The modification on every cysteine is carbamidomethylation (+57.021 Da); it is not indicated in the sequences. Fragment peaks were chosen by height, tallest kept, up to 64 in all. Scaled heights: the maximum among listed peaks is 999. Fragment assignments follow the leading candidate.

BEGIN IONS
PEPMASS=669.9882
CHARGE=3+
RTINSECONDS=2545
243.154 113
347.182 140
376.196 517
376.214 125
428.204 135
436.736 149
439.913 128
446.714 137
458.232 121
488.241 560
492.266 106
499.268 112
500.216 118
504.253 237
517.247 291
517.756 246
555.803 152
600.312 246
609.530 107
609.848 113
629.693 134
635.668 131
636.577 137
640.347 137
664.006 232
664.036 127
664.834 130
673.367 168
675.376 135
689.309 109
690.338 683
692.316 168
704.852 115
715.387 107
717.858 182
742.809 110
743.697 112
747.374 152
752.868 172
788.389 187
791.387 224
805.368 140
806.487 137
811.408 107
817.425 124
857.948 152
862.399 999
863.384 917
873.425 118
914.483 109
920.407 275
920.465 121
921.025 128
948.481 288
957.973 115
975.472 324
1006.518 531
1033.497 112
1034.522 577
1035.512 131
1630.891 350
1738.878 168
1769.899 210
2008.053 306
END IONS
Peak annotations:
376.196: y4
488.241: y9^2
499.268: internal NREV
504.253: y5
517.247: b8^2
690.338: y6
692.316: b5
752.868: b12^2
791.387: b6
805.368: y7
862.399: y8
920.407: b7
975.472: y9
1033.497: b8
Hits: {"YENREVELLGDWQSGGR": "90%"}
PTMs: none
Formula: C86H130N26O30
Theoretical neutral mass: 2006.9446 Da
Precursor mass error: -0.9 ppm
Share of listed intensity explained: 35%
Bonds covered: 9 of 16
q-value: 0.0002
Neutral mass: 2006.943 Da
Order not fixed by the main ion series: Y1-E5, S14-R17

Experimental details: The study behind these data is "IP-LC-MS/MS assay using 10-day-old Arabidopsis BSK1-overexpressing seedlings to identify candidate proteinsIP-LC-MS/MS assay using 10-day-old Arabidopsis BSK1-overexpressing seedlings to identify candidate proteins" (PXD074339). The origin of the sample is Arabidopsis thaliana. The sample: material: seedlings; time: 10 days; extract: anti-GFP immunoprecipitation. Peptides were generated by digestion with trypsin. MS/MS on timsTOF Pro, fragmentation by CID.